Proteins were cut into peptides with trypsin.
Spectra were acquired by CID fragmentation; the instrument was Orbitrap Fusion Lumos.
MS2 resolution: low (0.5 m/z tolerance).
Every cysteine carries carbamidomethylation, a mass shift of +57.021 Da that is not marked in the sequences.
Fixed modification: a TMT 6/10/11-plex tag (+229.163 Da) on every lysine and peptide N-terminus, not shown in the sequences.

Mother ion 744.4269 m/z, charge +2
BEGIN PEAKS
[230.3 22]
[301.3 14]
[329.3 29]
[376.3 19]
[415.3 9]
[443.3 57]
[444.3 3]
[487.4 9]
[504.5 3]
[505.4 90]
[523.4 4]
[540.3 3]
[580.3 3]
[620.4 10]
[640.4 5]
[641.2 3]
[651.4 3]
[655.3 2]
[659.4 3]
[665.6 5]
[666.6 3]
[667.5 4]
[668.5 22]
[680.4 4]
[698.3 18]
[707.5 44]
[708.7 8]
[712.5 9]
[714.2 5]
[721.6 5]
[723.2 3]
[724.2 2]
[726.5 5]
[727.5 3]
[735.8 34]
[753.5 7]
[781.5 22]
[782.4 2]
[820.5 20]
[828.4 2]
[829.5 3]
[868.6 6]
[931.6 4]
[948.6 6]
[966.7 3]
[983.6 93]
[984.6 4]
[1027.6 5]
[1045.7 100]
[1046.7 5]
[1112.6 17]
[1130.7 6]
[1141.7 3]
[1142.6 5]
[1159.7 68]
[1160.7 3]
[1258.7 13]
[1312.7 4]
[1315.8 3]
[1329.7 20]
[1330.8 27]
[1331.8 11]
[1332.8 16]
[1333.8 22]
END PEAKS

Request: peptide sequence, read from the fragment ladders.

The 2+ precursor ion, m/z 744.4269, has neutral mass 1486.839 Da.

y ions: C-terminus first, starting mass water plus a proton (19.018):
y1 376.3: +357.3 = K(+229.16)
y2 505.4: +129.1 = E
y3 620.4: +115.0 = D
y4 707.5: +87.1 = S
y5 820.5: +113.0 = L/I
y6 948.6: +128.1 = Q
y7 1045.7: +97.1 = P
y8 1159.7: +114.0 = N
What is left from the last y ion to MH+: 328.1 = V with the terminal +229.16

With a proton (1.007) as the starting point, the b ladder from the N-terminus reads:
b1 329.3: +328.3 = V with the terminal +229.16
b2 443.3: +114.0 = N
b3 540.3: +97.0 = P
b4 668.5: +128.2 = Q
b5 781.5: +113.0 = L/I
b6 868.6: +87.1 = S
b7 983.6: +115.0 = D
b8 1112.6: +129.0 = E
Mass difference, last b ion to MH+ minus H2O: 357.2 = K(+229.16)

Spectrum assigned to VNPQISDEK (calc. 1486.840 Da). Telling L from I takes more than these masses.

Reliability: 99%
What each peak is: 376.3 y1 | 505.4 y2 | 620.4 y3 | 707.5 y4 | 820.5 y5 | 948.6 y6 | 1045.7 y7 | 1159.7 y8 | 580.3 y8^2 | 329.3 b1 | 443.3 b2 | 540.3 b3 | 668.5 b4 | 781.5 b5 | 868.6 b6 | 983.6 b7 | 1112.6 b8 | 487.4 y2-H2O | 931.6 y6-NH3 | 1027.6 y7-H2O | 1141.7 y8-H2O | 1142.6 y8-NH3 | 651.4 b4-NH3 | 966.7 b7-NH3 | 301.3 a1 | 415.3 a2 | 753.5 a5 | 735.8 precursor-H2O^2 | 444.3 b2 13C | 782.4 b5 13C | 984.6 b7 13C | 1046.7 y7 13C | 1160.7 y8 13C